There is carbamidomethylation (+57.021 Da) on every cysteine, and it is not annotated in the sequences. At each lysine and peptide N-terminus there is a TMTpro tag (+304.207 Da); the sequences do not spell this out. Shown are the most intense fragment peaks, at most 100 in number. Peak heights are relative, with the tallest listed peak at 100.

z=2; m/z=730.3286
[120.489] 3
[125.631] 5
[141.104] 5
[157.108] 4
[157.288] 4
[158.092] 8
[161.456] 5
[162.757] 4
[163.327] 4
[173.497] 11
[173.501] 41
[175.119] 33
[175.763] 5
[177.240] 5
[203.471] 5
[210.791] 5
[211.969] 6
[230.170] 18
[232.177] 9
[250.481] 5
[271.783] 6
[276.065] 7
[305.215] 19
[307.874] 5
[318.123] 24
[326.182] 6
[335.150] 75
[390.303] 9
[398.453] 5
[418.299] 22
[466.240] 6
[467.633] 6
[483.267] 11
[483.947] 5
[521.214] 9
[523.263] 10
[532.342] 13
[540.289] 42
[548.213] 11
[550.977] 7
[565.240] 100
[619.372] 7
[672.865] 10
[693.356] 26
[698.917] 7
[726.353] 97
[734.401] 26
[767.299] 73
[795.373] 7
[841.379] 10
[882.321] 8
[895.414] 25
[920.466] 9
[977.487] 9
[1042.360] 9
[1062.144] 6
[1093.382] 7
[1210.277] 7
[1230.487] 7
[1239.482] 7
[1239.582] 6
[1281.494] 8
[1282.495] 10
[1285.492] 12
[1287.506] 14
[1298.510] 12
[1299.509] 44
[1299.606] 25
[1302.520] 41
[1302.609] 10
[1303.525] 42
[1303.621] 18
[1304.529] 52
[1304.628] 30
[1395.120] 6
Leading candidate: LCDSDTECR
Chance of being right: 99%
Monoisotopic mass: 1458.6404 Da; Mass error: +1.6 ppm; Matched intensity: 35%; Cleavages seen: 6 of 8; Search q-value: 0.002; Measured neutral mass: 1458.643 Da; Order not fixed by the main ion series: S4-D5, T6-E7
Peak labels:
| m/z | ion |
|---|---|
| 175.119 | y1 |
| 335.150 | y2 |
| 565.240 | y4 |
| 767.299 | y6 |
| 882.321 | y7 |
| 1042.360 | y8 |
| 418.299 | b1 |
| 693.356 | b3 |
| 895.414 | b5 |
| 157.108 | y1-H2O |
| 158.092 | y1-NH3 |
| 318.123 | y2-NH3 |
| 548.213 | y4-NH3 |
| 390.303 | a1 |
| 305.215 | whole tag |
Likely co-fragmented peptide: GGLSDGEGPPGGR, 2+, precursor 730.38. Ions: y5 483.267, b3 532.342, y6 540.289, b4 619.372, y8 726.353, b5 734.401, y9 841.379, b7 920.466, b8 977.487

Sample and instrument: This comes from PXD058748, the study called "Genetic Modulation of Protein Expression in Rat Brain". The sample derives from Rattus norvegicus. Sample conditions: material: whole brain. The peptides come from proteins digested with trypsin. How were the spectra acquired? On Orbitrap Fusion, using HCD.